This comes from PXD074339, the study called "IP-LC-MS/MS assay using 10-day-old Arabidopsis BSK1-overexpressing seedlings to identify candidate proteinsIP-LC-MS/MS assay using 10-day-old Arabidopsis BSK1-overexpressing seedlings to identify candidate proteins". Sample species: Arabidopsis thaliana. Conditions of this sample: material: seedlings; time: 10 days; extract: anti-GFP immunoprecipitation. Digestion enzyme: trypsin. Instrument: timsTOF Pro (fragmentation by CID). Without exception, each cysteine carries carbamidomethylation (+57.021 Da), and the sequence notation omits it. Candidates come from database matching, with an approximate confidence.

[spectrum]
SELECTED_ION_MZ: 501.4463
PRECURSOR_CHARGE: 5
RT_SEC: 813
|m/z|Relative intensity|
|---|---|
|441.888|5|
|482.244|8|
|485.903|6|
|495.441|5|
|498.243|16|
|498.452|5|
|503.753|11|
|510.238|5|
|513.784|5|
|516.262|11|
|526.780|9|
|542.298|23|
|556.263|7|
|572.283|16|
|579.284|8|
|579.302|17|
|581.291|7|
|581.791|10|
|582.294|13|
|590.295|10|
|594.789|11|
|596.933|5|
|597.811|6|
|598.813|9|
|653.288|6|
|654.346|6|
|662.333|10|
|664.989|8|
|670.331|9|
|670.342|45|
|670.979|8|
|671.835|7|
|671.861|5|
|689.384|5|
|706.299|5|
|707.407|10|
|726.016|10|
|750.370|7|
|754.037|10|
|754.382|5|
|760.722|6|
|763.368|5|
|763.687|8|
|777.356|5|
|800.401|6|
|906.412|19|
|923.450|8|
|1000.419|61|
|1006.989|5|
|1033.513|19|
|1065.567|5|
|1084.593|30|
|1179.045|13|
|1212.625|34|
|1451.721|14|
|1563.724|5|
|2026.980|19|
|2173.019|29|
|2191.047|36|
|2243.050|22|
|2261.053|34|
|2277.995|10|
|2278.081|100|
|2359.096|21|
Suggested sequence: KPSYGRSEEQEEGYRKPSYGR
P(correct): 90%
Modified residues: none | Chemical formula: C107H163N33O37 | Precursor error: +2.5 ppm | Cleavages seen: 10 of 20 | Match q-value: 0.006 | Protein: Uncharacterized protein At5g39570 (At5g39570, Q9FKA5) | Species: Arabidopsis thaliana | Measured neutral mass: 2502.195 Da | Residues the ladder does not order: K1-P2, Y4-R6, S7-Q10, Y14-R15, S18-R21
Interpreted peaks: {"y4": 482.244, "y8++": 513.784, "b5-NH3": 516.262, "y9++": 542.298, "y5": 579.302, "b10++": 581.791, "b10++ isotope": 582.294, "y10-H2O++": 597.811, "y11-H2O++": 662.333, "b6": 689.384, "y6": 707.407, "y9-H2O": 1065.567, "y20-H2O++": 1179.045, "y10": 1212.625, "y12-H2O": 1451.721, "y18-H2O": 2173.019, "y18": 2191.047, "y19-NH3": 2261.053, "y19": 2278.081}